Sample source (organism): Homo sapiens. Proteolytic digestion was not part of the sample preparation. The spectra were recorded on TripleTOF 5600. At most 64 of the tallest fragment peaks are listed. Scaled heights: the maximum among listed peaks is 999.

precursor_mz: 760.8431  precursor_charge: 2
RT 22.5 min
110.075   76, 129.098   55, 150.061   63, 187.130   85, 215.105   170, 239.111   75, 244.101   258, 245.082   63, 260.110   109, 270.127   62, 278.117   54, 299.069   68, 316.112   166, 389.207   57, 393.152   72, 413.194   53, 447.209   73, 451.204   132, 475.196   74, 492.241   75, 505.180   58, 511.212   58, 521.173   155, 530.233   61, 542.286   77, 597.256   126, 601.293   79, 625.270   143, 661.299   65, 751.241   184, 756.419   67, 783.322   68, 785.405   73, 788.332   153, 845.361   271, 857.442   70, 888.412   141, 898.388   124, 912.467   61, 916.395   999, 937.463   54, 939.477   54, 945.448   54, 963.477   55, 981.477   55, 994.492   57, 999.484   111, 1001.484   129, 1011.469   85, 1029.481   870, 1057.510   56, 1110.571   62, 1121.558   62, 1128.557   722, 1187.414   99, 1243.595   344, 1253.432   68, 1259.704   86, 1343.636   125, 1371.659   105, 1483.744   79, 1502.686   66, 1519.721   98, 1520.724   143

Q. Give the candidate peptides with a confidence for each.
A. DEAATHYGAIVDQM
Match confidence: confident, 99%

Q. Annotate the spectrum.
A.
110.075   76 Imm-H, 129.098   55 ?, 150.061   63 y1, 187.130   85 ?, 215.105   170 internal-VD, 239.111   75 ?, 244.101   258 internal-DQ, 245.082   63 b2, 260.110   109 y2-H2O, 270.127   62 ?, 278.117   54 y2, 299.069   68 ?, 316.112   166 ?, 389.207   57 ?, 393.152   72 y3, 413.194   53 ?, 447.209   73 ?, 451.204   132 ?, 475.196   74 y4-NH3, 492.241   75 ?, 505.180   58 ?, 511.212   58 ?, 521.173   155 ?, 530.233   61 ?, 542.286   77 ?, 597.256   126 ?, 601.293   79 ?, 625.270   143 b6, 661.299   65 ?, 751.241   184 ?, 756.419   67 ?, 783.322   68 ?, 785.405   73 ?, 788.332   153 b7, 845.361   271 b8, 857.442   70 ?, 888.412   141 a9, 898.388   124 b9-H2O, 912.467   61 ?, 916.395   999 b9, 937.463   54 ?, 939.477   54 ?, 945.448   54 ?, 963.477   55 ?, 981.477   55 ?, 994.492   57 ?, 999.484   111 ?, 1001.484   129 a10, 1011.469   85 b10-H2O, 1029.481   870 b10, 1057.510   56 ?, 1110.571   62 ?, 1121.558   62 ?, 1128.557   722 b11, 1187.414   99 ?, 1243.595   344 b12, 1253.432   68 ?, 1259.704   86 ?, 1343.636   125 a13, 1371.659   105 b13, 1483.744   79 ?, 1502.686   66 ?, 1519.721   98 ?, 1520.724   143 ?

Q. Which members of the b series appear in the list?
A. b2, b6, b7, b8, b9, b10, b11, b12 and b13.